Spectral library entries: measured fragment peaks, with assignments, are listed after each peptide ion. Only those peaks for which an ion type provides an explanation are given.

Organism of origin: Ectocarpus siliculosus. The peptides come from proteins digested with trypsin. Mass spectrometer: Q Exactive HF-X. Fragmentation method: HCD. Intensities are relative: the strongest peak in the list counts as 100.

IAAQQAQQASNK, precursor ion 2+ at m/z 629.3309
<peaks>
101.0715   27 [Q immonium]
115.0867   4 [internal-AA-CO]
129.1025   24 [y1-H2O]
130.0867   6 [y1-NH3]
131.0811   3 [internal-AS-CO]
143.0818   10 [internal-AA]
147.1129   15 [y1]
157.1337   52 [a2]
159.0759   4 [internal-AS]
172.1078   4 [internal-AQ-CO]
185.1286   100 [b2]
200.1031   45 [internal-AQ]
243.1451   3 [y2-H2O]
244.1296   5 [y2-NH3]
256.1657   27 [b3]
257.1248   12 [internal-QQ]
261.1560   16 [y2]
271.1402   14 [internal-AAQ]
328.1618   23 [internal-AQQ]
348.1881   37 [y3]
356.2303   3 [a4]
367.1972   4 [b4-NH3]
384.2252   14 [b4]
399.1989   14 [internal-AAQQ]
419.2249   31 [y4]
428.7160   7 [y8-H2O++]
456.2202   4 [internal-QQAQ]
492.7471   24 [y9-H2O++]
495.2555   4 [b5-NH3]
501.7481   7 [y9++]
512.2875   7 [b5]
528.7544   7 [y10-NH3++]
529.2710   7 [y5-H2O]
530.2612   11 [y5-NH3]
537.2718   5 [y10++]
547.2842   23 [y5]
564.2734   4 [y11-NH3++]
620.8181   7 [precursor-NH3++]
657.3284   6 [y6-H2O]
658.3197   14 [y6-NH3]
675.3430   25 [y6]
729.3560   5 [y7-NH3]
746.3794   66 [y7]
856.4286   8 [y8-H2O]
857.4140   28 [y8-NH3]
874.4377   58 [y8]
985.4711   15 [y9-NH3]
1002.4991   17 [y9]
1073.5342   34 [y10]
1127.5442   4 [y11-NH3]
1144.5691   16 [y11]
</peaks>
Certainty: 99%

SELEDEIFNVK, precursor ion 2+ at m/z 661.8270
<peaks>
102.0556   11 [E immonium]
120.0812   33 [F immonium]
129.1025   32 [y1-H2O]
130.0867   14 [y1-NH3]
147.1130   25 [y1]
189.0873   62 [a2]
217.0821   100 [b2]
246.1806   7 [y2]
312.1540   5 [b3-H2O]
330.1667   17 [b3]
343.1994   5 [y3-NH3]
358.1613   12 [internal-LED]
360.2249   14 [y3]
487.2028   6 [internal-ELED]
507.2932   24 [y4]
620.3797   9 [y5]
749.4197   11 [y6]
864.4467   26 [y7]
975.4815   5 [y8-H2O]
993.4890   22 [y8]
1106.5707   15 [y9]
</peaks>
Certainty: 99%

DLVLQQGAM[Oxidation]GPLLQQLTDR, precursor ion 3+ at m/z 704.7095
<peaks>
155.0816   6 [internal-GP]
175.1188   28 [y1]
183.1496   10 [internal-PL-CO]
185.1649   8 [internal-LV-CO]
201.1231   85 [a2]
211.1429   7 [internal-PL]
213.1600   6 [internal-LV]
229.1180   100 [b2]
242.1494   19 [internal-LQ]
257.1232   11 [internal-QQ]
268.1651   5 [internal-GPL]
290.1456   12 [y2]
328.1861   66 [b3]
341.2182   5 [internal-VLQ]
370.2078   9 [internal-LQQ]
371.6958   6 [y6-H2O++]
391.1927   32 [y3]
441.2712   12 [b4]
504.2770   34 [y4]
542.3112   13 [y9++]
569.3284   5 [b5]
570.8198   5 [y10++]
614.3287   7 [y5-H2O]
615.3105   10 [y5-NH3]
632.3354   52 [y5]
644.3440   5 [y11++]
697.3879   5 [b6]
742.3871   9 [y6-H2O]
743.3710   16 [y6-NH3]
760.3929   87 [y6]
763.3905   11 [y14-H2O++]
825.4483   6 [b8]
827.4252   8 [y15-H2O++]
873.4776   52 [y7]
884.4593   5 [y16-NH3++]
986.5663   12 [y8]
1012.4801   5 [b10-NH3]
1029.5067   13 [b10]
1083.6144   26 [y9]
1140.6339   40 [y10]
1287.6659   8 [y11]
1415.7358   10 [y13]
</peaks>
Certainty: 99%

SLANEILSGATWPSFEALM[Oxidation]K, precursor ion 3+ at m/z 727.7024
<peaks>
155.0816   4 [internal-AT-H2O]
157.0978   6 [internal-PS-CO]
159.0916   100 [W immonium]
173.0922   5 [internal-AT]
173.1284   44 [a2]
183.1124   5 [b2-H2O]
185.0925   10 [internal-PS]
186.0878   5 [internal-AN]
199.1808   6 [internal-IL-CO]
201.1234   28 [b2]
227.1767   4 [internal-IL]
244.0938   10 [internal-NE]
254.1508   11 [b3-H2O]
272.1615   10 [b3]
294.1489   11 [y2]
315.1297   10 [internal-ANE]
357.1754   8 [internal-NEI]
407.2330   5 [y3]
428.2152   7 [internal-LANE]
437.7374   9 [y8-CH4SO++]
461.2071   9 [internal-EALM[Oxidation]]
469.7355   32 [y8++]
478.2699   10 [y4]
497.2346   7 [b5-H2O]
498.2270   7 [b5-NH3]
515.2464   12 [b5]
532.2384   9 [internal-PSFEA]
554.2665   4 [y9-NH3++]
562.7795   4 [y9++]
607.3091   9 [y5]
610.3185   6 [b6-H2O]
611.3036   6 [b6-NH3]
628.3287   10 [b6]
645.3186   7 [internal-PSFEAL]
724.3857   7 [b7-NH3]
741.4055   9 [b7]
754.3690   14 [y6]
777.4109   15 [y7-CH4SO]
825.4146   5 [y15-NH3++]
841.4114   24 [y7]
868.4292   5 [b9-NH3]
874.4668   52 [y8-CH4SO]
920.4484   8 [y8-H2O]
938.4639   90 [y8]
1039.5372   8 [b11-H2O]
1040.5375   13 [b11-NH3]
1057.5464   10 [b11]
1124.5297   11 [y9]
</peaks>
Certainty: 99%

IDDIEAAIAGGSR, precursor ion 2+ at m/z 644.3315
<peaks>
102.0556   24 [E immonium]
175.1195   33 [y1]
201.1236   48 [a2]
229.1186   31 [b2]
262.1520   6 [y2]
316.1481   7 [a3]
344.1456   100 [b3]
376.1939   26 [y4]
447.2318   42 [y5]
473.1864   12 [internal-DDIE]
560.3168   35 [y6]
586.2726   6 [b5]
631.3522   45 [y7]
702.3896   63 [y8]
831.4319   77 [y9]
944.5140   12 [y10]
1059.5380   16 [y11]
1174.5715   15 [y12]
</peaks>
Certainty: 99%